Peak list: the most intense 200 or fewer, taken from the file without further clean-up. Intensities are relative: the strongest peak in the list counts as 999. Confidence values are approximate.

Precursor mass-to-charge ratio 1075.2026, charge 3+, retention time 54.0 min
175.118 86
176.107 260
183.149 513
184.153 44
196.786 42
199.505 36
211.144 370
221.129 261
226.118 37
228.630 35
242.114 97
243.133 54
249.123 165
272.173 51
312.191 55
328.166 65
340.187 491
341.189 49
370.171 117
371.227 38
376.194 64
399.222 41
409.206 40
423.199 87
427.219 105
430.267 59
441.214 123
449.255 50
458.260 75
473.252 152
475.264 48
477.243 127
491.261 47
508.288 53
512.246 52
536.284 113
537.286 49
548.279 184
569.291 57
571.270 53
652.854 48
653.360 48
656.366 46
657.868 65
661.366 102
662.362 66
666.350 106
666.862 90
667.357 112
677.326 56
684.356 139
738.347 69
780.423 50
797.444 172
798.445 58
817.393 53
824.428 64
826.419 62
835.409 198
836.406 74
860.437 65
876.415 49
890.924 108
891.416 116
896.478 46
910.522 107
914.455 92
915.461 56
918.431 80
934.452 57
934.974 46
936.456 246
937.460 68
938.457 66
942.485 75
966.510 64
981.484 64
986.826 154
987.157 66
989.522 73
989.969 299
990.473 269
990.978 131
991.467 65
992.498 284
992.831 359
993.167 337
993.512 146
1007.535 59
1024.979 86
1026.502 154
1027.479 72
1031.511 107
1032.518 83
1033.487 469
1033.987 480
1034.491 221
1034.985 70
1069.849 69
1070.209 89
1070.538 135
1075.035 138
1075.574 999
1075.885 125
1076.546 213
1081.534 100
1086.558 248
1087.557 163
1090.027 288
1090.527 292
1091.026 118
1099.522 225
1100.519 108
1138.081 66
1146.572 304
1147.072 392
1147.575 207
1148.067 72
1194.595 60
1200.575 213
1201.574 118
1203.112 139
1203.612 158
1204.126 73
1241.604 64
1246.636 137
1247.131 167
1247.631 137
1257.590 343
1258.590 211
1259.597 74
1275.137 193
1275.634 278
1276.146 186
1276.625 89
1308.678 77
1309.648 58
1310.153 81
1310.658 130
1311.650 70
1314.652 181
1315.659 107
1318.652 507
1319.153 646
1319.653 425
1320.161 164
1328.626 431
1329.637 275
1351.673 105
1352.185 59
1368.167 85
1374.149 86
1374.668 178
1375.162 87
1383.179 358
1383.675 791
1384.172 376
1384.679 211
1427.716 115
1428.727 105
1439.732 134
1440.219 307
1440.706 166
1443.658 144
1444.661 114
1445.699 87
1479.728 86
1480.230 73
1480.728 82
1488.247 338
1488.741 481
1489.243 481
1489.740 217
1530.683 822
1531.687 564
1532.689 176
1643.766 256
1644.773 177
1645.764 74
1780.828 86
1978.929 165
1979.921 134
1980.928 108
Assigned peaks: y1 at 175.118, y3 at 376.194, y4 at 477.243, y5 at 548.279, y6 at 661.366, y7 at 835.409, y8 at 936.456, y9 at 1099.522, y10 at 1200.575, y11 at 1257.590, y12 at 1328.626, y13 at 1443.658, y14 at 1530.683, y15 at 1643.766, y16 at 1780.828, y16^2 at 890.924, y18 at 1978.929, y18^2 at 989.969, y19^2 at 1033.487, y20^2 at 1090.027, y21^2 at 1146.572, y22^2 at 1203.112, y23^2 at 1246.636, y24^2 at 1275.137, y25^2 at 1318.652, y26^2 at 1383.179, y27^2 at 1439.732, y28^2 at 1488.247, y28^3 at 992.498, b2 at 249.123, y7-18 at 817.393, y7-18^2 at 409.206, y19-17^2 at 1024.979, y22-17^2 at 1194.595, y25-18^2 at 1309.648, y26-17^2 at 1374.668, y28-17^2 at 1479.728, b3-18 at 328.166, b9-18 at 914.455, a2 at 221.129, internal PL-28 at 183.149, internal PL at 211.144, internal LE at 243.133, internal TPL at 312.191, internal PLE at 340.187, internal GSLL at 371.227, internal ISPT at 399.222, internal SPTH at 423.199, internal PLES at 427.219, internal PTHIS at 536.284, internal PLESGS at 571.270, internal PL-28+i at 184.153, internal PLE+i at 341.189, internal PTHIS+i at 537.286, y7+i at 836.406, b9-18+i at 915.461, y8+i at 937.460, y8+2i at 938.457, y18^2+i at 990.473, y18^2+2i at 990.978, y28^3+i at 992.831, y28^3+2i at 993.167, y19^2+i at 1033.987, y19^2+2i at 1034.491, y19^2+3i at 1034.985, y20^2+i at 1090.527, y20^2+2i at 1091.026, y9+i at 1100.519, y21^2+i at 1147.072, y21^2+2i at 1147.575, y21^2+3i at 1148.067, y10+i at 1201.574, y22^2+i at 1203.612, y23^2+i at 1247.131, y23^2+2i at 1247.631, y11+i at 1258.590, y11+2i at 1259.597, y24^2+i at 1275.634, y24^2+2i at 1276.146, y25-18^2+i at 1310.153, y25-18^2+2i at 1310.658, y25^2+i at 1319.153, y25^2+2i at 1319.653, y25^2+3i at 1320.161, y12+i at 1329.637, y26-17^2+i at 1375.162, y26^2+i at 1383.675, y26^2+2i at 1384.172, y26^2+3i at 1384.679, y13+i at 1444.661, y28-17^2+i at 1480.230, y28-17^2+2i at 1480.728, y28^2+i at 1488.741, y28^2+2i at 1489.243, y28^2+3i at 1489.740, y14+i at 1531.687, y14+2i at 1532.689, y15+i at 1644.773, y15+2i at 1645.764, y18+i at 1979.921, y18+2i at 1980.928
Proposed peptides:
1) FTPLESGSLLISPTHISDAGTYTC(+71.04)LATNSR (prob. 90%)
Modifications: propionamide on C24
Intensity explained: 71%
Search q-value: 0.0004
Protein match: Protein sidekick-2 (SDK2, Q58EX2)
Protein positions: 452-481
Organism: Homo sapiens
Precursor neutral mass: 3222.586 Da
Order not shown by the fragments: F1-T2, P13-T14, N28-S29

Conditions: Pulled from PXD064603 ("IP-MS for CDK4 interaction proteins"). Sampled organism(s): Homo sapiens. Flag immunoprecipitation-mass spectrometry was used to find proteins that interact with CDK4, seeking deubiquitinases that control CDK4 stability. HEK-293T cells were transfected with Flag-tagged CDK4 or an empty Flag vector and the anti-Flag pull-downs were compared. Sample details: strain: HEK-293T; material: cells; genotype: Flag empty vector; treatment: anti-Flag immunoprecipitation; time: 48 h after transfection; extract: Flag M2-agarose pull-down, SDS-PAGE. The digestion used trypsin. The mass spectrometer used was Orbitrap Fusion Lumos, with HCD as the fragmentation method.